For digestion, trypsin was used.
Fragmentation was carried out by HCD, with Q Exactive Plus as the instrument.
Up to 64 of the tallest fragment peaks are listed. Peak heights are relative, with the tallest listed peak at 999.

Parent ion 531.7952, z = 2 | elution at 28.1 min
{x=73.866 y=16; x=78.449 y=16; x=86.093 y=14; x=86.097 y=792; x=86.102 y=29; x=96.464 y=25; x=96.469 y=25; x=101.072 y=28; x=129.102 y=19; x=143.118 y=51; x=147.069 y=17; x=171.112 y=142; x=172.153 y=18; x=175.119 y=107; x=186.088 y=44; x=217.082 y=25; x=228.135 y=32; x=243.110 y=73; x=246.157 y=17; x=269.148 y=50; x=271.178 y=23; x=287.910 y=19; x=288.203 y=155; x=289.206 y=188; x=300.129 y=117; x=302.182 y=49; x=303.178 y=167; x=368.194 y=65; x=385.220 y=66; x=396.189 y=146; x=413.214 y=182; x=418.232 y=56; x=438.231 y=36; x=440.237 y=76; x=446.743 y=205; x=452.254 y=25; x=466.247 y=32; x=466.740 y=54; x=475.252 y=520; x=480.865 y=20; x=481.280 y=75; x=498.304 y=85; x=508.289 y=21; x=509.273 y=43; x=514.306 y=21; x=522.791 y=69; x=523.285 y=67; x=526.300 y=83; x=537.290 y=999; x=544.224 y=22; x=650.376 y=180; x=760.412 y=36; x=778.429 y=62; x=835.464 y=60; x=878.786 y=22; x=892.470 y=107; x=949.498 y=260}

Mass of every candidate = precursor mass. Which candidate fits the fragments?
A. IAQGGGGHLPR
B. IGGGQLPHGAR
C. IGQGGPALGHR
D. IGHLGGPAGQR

Best fit: B
Matched b and y ions stand at 3 for A, 19 for B, 8 for C and 8 for D.

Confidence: 0.99
Fragment ions: 537.290 (y5), 86.097 (immonium L/I), 475.252 (y10^2+), 949.498 (y10), 446.743 (y9^2+), 413.214 (b5), 650.376 (y6), 303.178 (y3), 396.189 (b5-NH3), 171.112 (b2), 300.129 (int GGGQ), 892.470 (y9), 175.119 (y1), 498.304 (a6), 526.300 (b6), 440.237 (y4), 243.110 (int GGQ), 522.791 (parent-H2O^2+), 523.285 (parent-NH3^2+), 385.220 (a5), 778.429 (y7), 835.464 (y8), 418.232 (y8^2+), 466.740 (y10-NH3^2+), 143.118 (a2), 269.148 (y5^2+), 186.088 (int GQ), 509.273 (b6-NH3), 438.231 (y9-NH3^2+), 760.412 (b8), 228.135 (b3), 101.072 (immonium Q), 508.289 (b6-H2O), 246.157 (y2)